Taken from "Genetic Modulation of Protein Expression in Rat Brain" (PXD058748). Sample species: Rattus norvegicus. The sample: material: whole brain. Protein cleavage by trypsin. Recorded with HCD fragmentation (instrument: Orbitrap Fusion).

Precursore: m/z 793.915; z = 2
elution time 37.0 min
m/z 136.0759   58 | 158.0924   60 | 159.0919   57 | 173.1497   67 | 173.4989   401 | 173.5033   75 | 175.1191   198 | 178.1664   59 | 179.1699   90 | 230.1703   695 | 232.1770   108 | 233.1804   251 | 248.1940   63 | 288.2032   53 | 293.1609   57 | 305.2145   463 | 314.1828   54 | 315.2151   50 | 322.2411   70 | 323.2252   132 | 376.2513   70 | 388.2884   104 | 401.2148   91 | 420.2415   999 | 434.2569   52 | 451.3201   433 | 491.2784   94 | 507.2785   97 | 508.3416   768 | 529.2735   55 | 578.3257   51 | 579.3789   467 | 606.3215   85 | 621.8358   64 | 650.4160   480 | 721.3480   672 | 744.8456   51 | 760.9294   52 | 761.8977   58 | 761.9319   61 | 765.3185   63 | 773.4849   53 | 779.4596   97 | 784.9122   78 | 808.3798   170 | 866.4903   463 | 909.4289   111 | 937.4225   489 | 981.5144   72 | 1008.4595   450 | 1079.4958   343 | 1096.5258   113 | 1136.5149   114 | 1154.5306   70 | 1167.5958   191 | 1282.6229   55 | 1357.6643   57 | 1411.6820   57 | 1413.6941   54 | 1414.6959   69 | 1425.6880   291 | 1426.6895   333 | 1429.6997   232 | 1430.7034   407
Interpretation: [TMTpro]-DWDSEAAGK[TMTpro]
Match probability: 99%
Theoretical neutral mass: 1585.8233 Da | Cleavages seen: 8 of 8 | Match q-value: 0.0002 | Organism: Rattus norvegicus | Neutral mass: 1585.815 Da
Peak identities:
ion	m/z
y1	451.3201
y2	508.3416
y3	579.3789
y4	650.4160
y5	779.4596
y6	866.4903
y7	981.5144
y8	1167.5958
b1	420.2415
b2	606.3215
b3	721.3480
b4	808.3798
b5	937.4225
b6	1008.4595
b7	1079.4958
b8	1136.5149
a2	578.3257
a5	909.4289
p-H2O++	784.9122
W immonium	159.0919
whole tag	305.2145